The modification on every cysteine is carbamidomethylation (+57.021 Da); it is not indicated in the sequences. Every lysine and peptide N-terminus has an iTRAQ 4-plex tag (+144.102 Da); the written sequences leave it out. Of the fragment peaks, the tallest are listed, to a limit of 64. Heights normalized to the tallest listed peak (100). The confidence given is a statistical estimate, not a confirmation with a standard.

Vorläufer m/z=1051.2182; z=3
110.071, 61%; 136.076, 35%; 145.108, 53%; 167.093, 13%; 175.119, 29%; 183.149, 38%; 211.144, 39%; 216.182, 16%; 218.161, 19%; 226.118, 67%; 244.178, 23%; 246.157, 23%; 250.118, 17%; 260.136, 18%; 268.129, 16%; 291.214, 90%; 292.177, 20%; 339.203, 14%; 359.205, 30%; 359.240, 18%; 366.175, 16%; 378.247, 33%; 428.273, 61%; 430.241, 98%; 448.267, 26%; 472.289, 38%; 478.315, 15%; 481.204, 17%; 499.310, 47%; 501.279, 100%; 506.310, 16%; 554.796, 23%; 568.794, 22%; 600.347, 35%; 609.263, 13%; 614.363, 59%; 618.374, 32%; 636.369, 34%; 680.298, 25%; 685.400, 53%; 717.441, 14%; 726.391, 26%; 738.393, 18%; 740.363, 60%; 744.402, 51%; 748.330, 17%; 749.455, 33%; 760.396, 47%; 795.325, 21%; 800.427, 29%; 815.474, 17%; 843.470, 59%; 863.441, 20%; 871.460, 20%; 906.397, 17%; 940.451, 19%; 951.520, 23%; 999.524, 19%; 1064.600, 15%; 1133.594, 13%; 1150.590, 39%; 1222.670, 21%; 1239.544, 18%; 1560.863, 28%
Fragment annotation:
m/z 110.071: imm(H)
m/z 145.108: whole tag
m/z 216.182: a1
m/z 226.118: internal PGA
m/z 244.178: b1
m/z 291.214: y1
m/z 339.203: internal LPGA
m/z 366.175: internal HLD
m/z 428.273: y2
m/z 430.241: b3
m/z 481.204: internal HLDD
m/z 499.310: y3
m/z 501.279: b4
m/z 614.363: b5
m/z 636.369: y4
m/z 685.400: b6
m/z 749.455: y5
m/z 951.520: y7
m/z 1064.600: y8
m/z 1222.670: y10
m/z 1560.863: y14
First choice: VADALANAAGHLDDLPGALSALSDLHAHK (fairly confident, 90%)
Formula: C132[13C]6H223N39[15N]2O43
Precursor error: -10.7 ppm
Share of listed intensity explained: 45%
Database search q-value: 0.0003

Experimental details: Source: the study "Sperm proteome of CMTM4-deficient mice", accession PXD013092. The sample material stems from Mus musculus. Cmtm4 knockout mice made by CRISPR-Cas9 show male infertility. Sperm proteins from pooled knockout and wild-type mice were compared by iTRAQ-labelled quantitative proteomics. Sample conditions: material: sperm; itraq mix: Cmtm4 knockout and wild type. The proteins underwent trypsin digestion. The data come from Q Exactive.